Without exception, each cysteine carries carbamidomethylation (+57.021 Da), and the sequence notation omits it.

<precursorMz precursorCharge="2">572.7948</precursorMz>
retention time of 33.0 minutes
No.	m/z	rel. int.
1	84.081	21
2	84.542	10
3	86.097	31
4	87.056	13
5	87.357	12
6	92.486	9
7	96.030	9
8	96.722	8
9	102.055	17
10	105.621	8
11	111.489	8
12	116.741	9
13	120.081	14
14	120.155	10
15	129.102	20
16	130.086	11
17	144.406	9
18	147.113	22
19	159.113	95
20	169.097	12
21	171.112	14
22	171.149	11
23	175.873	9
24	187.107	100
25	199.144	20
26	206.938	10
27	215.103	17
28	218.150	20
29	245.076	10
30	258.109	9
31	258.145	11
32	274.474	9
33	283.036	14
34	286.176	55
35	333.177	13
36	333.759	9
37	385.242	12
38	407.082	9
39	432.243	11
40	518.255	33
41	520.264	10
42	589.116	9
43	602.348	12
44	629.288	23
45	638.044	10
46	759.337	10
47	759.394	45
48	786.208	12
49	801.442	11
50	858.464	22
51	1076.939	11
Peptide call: VDEAQAVVDAK
Est. probability: 0.99
PTMs: none; Formula: C48H81N13O19; Theoretical neutral mass: 1143.5772 Da; Explained intensity: 30%; From protein: Annexin (ANXA4, A0A671WET7); Residues: 172-182; Protein's organism: Sparus aurata; Measured neutral mass: 1143.575 Da; Stretches of unproven order: V1-D2, A4-Q5, A6-V7
Assignments: [(187.11, "a2"), (147.11, "y1"), (84.08, "K-NH3 immonium"), (218.15, "y2"), (129.10, "y1-H2O"), (215.10, "b2"), (102.06, "E immonium"), (333.18, "y3"), (602.35, "y6"), (432.24, "y4"), (130.09, "y1-NH3"), (801.44, "y8")]

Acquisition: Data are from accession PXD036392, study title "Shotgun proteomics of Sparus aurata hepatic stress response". The sample originates from Sparus aurata. Sample conditions: material: liver; trial: net handling; time: 45 days. Protease used: trypsin. Instrument: Q Exactive.